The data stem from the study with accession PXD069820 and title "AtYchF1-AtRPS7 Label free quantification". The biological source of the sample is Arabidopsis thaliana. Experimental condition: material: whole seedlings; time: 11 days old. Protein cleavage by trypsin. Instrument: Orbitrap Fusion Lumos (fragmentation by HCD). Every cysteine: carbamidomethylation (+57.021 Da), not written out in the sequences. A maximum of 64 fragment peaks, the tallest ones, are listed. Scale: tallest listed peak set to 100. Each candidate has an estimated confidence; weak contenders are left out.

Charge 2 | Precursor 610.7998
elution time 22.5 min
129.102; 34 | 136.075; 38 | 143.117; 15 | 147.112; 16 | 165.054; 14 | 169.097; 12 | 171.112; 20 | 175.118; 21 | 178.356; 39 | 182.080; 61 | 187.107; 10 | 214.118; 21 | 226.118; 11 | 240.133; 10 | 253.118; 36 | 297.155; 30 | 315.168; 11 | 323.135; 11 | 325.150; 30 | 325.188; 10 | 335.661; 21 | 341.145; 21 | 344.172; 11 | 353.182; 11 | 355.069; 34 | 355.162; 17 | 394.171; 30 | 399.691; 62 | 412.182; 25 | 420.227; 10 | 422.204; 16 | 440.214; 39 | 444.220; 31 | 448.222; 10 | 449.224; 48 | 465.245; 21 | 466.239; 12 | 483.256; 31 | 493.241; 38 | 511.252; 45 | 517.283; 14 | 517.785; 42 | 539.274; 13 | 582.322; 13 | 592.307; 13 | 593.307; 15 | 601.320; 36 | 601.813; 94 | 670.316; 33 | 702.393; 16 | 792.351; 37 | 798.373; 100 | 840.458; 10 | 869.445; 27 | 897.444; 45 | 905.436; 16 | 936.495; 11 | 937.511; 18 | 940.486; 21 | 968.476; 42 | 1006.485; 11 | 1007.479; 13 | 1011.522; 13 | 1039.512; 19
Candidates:
- DRATPEQVAAY - 99%
Modified residues: none
Chemical formula: C52H81N15O19
Error: +1.4 ppm
Share of listed intensity explained: 42%
Backbone bonds with an ion: 6 of 10
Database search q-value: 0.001
Residues the ladder does not order: D1-T4, P5-E6
Peak labels: 182.080 [y1], 253.118 [y2], 444.220 [b4], 670.316 [b6], 335.661 [b6(2+)], 798.373 [b7], 399.691 [b7(2+)], 897.444 [b8], 449.224 [b8(2+)], 968.476 [b9], 1039.512 [b10], 440.214 [b8-18(2+)], 511.252 [b10-18(2+)], 869.445 [a8], 940.486 [a9], 1011.522 [a10], 355.162 [internal PEQ], 136.075 [imm Y]